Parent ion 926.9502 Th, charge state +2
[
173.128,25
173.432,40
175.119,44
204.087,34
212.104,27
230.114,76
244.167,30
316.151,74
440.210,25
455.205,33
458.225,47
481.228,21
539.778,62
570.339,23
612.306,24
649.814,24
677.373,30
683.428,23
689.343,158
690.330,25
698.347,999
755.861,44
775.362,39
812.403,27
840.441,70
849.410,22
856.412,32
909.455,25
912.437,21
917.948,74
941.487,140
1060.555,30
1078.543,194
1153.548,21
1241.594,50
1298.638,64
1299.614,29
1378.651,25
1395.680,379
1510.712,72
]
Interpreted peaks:
ion	m/z
y1+ +R	175.119
y5+	677.373
y6+ +Y	840.441
y7+ +T	941.487
y8+ +H	1078.543
y8++	539.778
y9+ +Y	1241.594
y10+ +G	1298.638
y10++	649.814
y11+ +P	1395.680
y11++	698.347
y12+ +D	1510.712
y12++	755.861
y13++ +L	812.403
b3+ +AAS	230.114
b5+ +LD	458.225
b7+ +PG	612.306
b8+ +Y	775.362
b9+ +H	912.437
y11-NH3+	1378.651
y11-H2O++	689.343
b3-H2O+	212.104
b5-H2O+	440.210
precursor-H2O++	917.948
int(SLD)	316.151
int(PGYH)	455.205
Top hit: AASLDPGYHTYQNFLR
Match probability: 0.99
Mods: none | Molecular formula: C84H121N23O25 | Monoisotopic mass: 1851.8904 Da | Mass error: -2.5 ppm | Share of listed intensity explained: 88% | Source protein: Receptor for retinol uptake STRA6 (Stra6, O70491) | Location: 557-572 | Observed mass: 1851.886 Da

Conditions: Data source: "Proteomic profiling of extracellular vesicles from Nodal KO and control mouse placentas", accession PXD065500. The origin of the sample is Mus musculus. Recorded for this sample: material: placental extracellular vesicles; time: embryonic day 10.5; extract: size exclusion chromatography EVs, gel band. The proteins were cleaved with trypsin. Analysis was carried out on Orbitrap Fusion.